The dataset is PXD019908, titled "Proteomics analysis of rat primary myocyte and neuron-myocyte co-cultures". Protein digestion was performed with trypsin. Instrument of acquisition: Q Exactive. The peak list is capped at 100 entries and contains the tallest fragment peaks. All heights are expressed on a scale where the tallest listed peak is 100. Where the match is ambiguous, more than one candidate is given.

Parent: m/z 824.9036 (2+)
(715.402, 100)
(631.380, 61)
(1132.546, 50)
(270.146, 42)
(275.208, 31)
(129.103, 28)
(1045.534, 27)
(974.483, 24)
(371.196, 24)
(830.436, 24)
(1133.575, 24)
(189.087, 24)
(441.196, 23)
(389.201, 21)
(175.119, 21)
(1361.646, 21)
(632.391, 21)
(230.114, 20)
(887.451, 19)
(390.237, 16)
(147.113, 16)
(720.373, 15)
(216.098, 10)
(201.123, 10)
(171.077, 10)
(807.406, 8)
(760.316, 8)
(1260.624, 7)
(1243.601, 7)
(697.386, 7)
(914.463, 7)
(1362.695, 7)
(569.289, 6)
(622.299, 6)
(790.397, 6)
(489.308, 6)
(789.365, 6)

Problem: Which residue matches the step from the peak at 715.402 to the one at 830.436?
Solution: Gap of 115.034 observed, consistent with residue mass 115.027 for aspartate (D).

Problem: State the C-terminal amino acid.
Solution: K = lysine.

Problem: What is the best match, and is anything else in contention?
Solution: STVTQSASGDPEVDKK - almost certain

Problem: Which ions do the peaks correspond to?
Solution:
y1-H2O	129.10
y1	147.11
b2-H2O	171.08
b2	189.09
int. TV	201.12
int. QS	216.10
int. TQ	230.11
b3-H2O	270.15
y2	275.21
b4-H2O	371.20
b4	389.20
y3	390.24
y4	489.31
y12-NH3²⁺	622.30
y6-H2O	697.39
y6	715.40
y7	830.44
y8	887.45
y9	974.48
y10	1045.53
y11	1132.55
y12-NH3	1243.60
y12	1260.62
y13	1361.65

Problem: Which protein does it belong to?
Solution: Eukaryotic translation initiation factor 2A (Eif2a, A0A8I6GH40), residues 564 to 579.

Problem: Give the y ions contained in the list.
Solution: y1, y2, y3, y4, y6, y7, y8, y9, y10, y11, y12 and y13.

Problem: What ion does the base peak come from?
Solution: m/z 715.402 is due to y6, that is, the last 6 residues (PEVDKK), charge 1+.

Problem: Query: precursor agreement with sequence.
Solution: The m/z should be 824.9049 in theory, so the error is -1.5 ppm.